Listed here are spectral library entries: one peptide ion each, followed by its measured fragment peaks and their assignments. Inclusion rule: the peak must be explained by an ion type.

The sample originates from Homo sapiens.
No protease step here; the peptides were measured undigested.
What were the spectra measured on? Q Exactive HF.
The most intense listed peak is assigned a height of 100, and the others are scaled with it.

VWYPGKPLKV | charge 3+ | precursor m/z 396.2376
{738.488, 100} y7
{159.092, 27} immonium W
{136.076, 26} immonium Y
{621.407, 26} PGKPLK internal
{456.318, 25} y4
{339.239, 18} KPL internal
{84.081, 16} immonium K-17
{283.176, 15} PGK internal
{246.181, 14} y2
{258.160, 13} a2
{641.436, 12} y6
{286.154, 12} b2
{493.313, 9} PGKPL internal
{86.097, 6} immonium L/I
{446.240, 4} YPGK internal
{118.087, 4} y1
{584.412, 2} y5
Certainty: 99%

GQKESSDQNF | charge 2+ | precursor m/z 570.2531
{120.081, 100} immonium F
{166.087, 44} y1
{186.088, 28} b2
{169.061, 21} b2-17
{732.317, 20} b7
{84.082, 18} immonium K-17
{860.376, 17} b8
{263.103, 17} y2-17
{280.130, 16} y2
{84.045, 15} immonium E-18
{443.225, 14} b4
{101.072, 14} immonium Q
{87.056, 13} immonium N
{530.258, 11} b5
{366.662, 11} b7^2
{954.418, 7} y8
{957.391, 6} b9-17
{617.287, 6} b6
{937.400, 5} y8-17
Certainty: 99%

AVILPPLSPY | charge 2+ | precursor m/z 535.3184
{279.134, 100} y2
{673.357, 76} y6
{86.097, 53} immonium L/I
{395.230, 39} PPLS internal
{284.197, 39} b3
{171.113, 25} b2
{143.118, 18} a2
{308.198, 18} LPP internal
{366.167, 16} y3
{791.503, 7} b8
{185.092, 7} SP internal
{655.346, 6} y6-18
{199.181, 6} IL-28 internal
{182.082, 6} y1
{576.303, 5} y5
{298.176, 5} PLS internal
{227.176, 5} IL internal
{136.076, 5} immonium Y
{211.144, 4} LP internal
{397.282, 3} b4
{157.098, 3} SP-28 internal
{173.129, 3} LS-28 internal
{591.387, 2} b6
{786.440, 2} y7
{201.124, 2} LS internal
{421.280, 2} ILPP internal
{369.286, 1} a4
{183.150, 1} LP-28 internal
Certainty: 99%

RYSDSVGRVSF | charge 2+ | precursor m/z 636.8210
{1272.634, 100} prec
{751.410, 9} y7
{522.231, 6} b4
{921.451, 4} b8
{904.429, 3} b8-17
{1116.533, 2} y10
{708.333, 2} b6
{253.118, 2} y2
{953.468, 2} y9
{166.087, 1} y1
{627.815, 1} prec-18^2
Certainty: 99%

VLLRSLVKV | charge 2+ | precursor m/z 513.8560
{86.097, 100} immonium L/I
{781.532, 45} b7
{72.082, 37} immonium V
{753.535, 34} a7
{682.461, 28} b6
{84.081, 24} immonium K-17
{927.636, 13} y8
{185.165, 13} a2
{246.181, 12} y2
{118.087, 6} y1
{814.554, 5} y7
{654.468, 4} a6
{569.376, 4} b5
{213.160, 3} b2
{229.155, 2} y2-17
Certainty: 99%

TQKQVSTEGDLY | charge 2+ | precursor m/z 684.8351
{1074.508, 100} b10
{182.082, 31} y1
{230.114, 29} b2
{295.166, 24} y2
{585.337, 22} b5
{136.076, 16} immonium Y
{486.268, 8} b4
{1139.550, 8} y10
{1056.490, 5} b10-18
{286.141, 5} GDL internal
{356.229, 5} KQV internal
{101.072, 5} immonium Q
{451.734, 4} b8^2
{231.099, 4} TE internal
{302.099, 4} EGD internal
{202.119, 3} a2
Certainty: 99%